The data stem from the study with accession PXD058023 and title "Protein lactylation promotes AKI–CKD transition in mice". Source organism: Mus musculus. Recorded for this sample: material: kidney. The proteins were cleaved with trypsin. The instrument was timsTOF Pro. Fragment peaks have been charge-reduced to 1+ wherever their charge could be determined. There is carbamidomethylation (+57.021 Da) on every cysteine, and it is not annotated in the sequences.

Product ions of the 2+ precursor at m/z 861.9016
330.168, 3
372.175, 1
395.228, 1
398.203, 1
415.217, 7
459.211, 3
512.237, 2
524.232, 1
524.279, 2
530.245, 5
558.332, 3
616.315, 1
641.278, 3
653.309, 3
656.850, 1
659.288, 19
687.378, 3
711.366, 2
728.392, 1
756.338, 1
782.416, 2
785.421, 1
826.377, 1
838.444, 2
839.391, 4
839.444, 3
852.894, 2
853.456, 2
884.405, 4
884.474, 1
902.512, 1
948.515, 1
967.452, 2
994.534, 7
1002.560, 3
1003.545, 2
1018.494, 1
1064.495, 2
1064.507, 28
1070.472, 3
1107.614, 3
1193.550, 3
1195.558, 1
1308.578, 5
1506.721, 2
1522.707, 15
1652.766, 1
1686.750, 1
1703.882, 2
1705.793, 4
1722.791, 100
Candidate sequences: {"AEK(+86.04)DEPGAWEETFK": "90%"}
Mods: hydroxyisobutyrylation on K3
Calculated monoisotopic mass: 1721.7784 Da
Bond coverage: 10 of 13
Protein: Neutral alpha-glucosidase AB (Ganab, Q8BHN3)
Protein positions: 218-231
Species: Mus musculus
Measured neutral mass: 1721.789 Da
What each peak is: 1722.791: precursor | 1064.507: y9 | 659.288: b5 | 1522.707: y12 | 415.217: b3 | 1308.578: y11 | 530.245: b4 | 884.405: b8 | 839.391: y6 | 1193.550: y10 | 459.211: internal EK(+86.04)D | 330.168: internal K(+86.04)D | 653.309: y5 | 1070.472: b9 | 641.278: b5-H2O | 852.894: precursor-H2O 2+ | 967.452: y8 | 524.279: y4 | 512.237: b4-H2O | 826.377: y13 2+ | 395.228: y3 | 756.338: b6